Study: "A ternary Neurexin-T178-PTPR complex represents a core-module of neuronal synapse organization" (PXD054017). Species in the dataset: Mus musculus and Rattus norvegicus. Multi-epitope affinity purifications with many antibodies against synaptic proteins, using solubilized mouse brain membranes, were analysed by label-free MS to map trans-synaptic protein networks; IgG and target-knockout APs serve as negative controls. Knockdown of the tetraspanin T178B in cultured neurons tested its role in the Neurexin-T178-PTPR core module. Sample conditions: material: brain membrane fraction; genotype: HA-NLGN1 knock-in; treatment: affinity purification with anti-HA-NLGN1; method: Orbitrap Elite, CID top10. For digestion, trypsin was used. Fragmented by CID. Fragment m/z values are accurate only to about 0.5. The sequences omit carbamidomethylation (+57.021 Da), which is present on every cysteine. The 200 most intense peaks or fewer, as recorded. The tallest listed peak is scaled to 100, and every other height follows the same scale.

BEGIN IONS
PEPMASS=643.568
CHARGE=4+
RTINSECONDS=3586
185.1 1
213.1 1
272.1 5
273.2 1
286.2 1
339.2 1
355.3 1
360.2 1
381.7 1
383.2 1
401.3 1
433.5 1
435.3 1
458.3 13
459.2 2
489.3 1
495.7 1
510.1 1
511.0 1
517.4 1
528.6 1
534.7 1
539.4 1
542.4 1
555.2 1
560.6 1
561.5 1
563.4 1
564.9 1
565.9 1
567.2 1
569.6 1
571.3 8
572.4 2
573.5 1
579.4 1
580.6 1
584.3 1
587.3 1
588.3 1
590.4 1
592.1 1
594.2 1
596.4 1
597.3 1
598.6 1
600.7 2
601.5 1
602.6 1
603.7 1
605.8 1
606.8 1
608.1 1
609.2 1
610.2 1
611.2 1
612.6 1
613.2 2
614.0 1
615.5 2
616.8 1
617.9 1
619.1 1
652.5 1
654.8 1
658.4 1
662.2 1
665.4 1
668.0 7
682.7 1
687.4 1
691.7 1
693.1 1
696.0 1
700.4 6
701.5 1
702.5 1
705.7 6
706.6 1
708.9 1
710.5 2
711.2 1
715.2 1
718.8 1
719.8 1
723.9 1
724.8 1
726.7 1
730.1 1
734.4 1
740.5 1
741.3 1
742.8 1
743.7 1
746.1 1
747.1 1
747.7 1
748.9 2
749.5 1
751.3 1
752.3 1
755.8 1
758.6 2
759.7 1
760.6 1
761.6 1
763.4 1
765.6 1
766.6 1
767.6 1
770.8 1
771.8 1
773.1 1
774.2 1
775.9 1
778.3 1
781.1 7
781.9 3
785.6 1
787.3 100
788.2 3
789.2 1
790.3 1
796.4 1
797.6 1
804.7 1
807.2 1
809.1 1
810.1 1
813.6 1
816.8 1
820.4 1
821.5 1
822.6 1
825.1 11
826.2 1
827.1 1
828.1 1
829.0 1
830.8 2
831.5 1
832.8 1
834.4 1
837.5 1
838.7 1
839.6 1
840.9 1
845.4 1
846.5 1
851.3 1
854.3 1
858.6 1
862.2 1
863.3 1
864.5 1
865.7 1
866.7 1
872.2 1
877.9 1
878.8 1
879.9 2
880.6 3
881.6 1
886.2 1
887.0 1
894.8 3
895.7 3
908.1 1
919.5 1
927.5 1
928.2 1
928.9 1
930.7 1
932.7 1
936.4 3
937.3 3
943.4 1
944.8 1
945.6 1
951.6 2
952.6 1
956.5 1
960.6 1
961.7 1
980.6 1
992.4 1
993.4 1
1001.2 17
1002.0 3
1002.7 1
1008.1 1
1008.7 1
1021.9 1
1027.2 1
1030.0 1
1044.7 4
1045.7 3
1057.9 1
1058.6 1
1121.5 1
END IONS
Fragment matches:
m/z 272.1: y2
m/z 458.3: y4
m/z 571.3: y5
m/z 700.4: y6
m/z 787.3: y19 3+
m/z 825.1: y20 3+
m/z 879.9: b14 2+
m/z 1001.2: b16 2+
m/z 459.2: y4 M+1
m/z 572.4: y5 M+1
m/z 701.5: y6 M+1
What it could be:
1. VIDDEEYEKNKTFFIEIGEPR	99%
Modifications: none | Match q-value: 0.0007 | Precursor neutral mass: 2570.243 Da | Order not fixed by the main ion series: D3-F14, G18-E19, P20-R21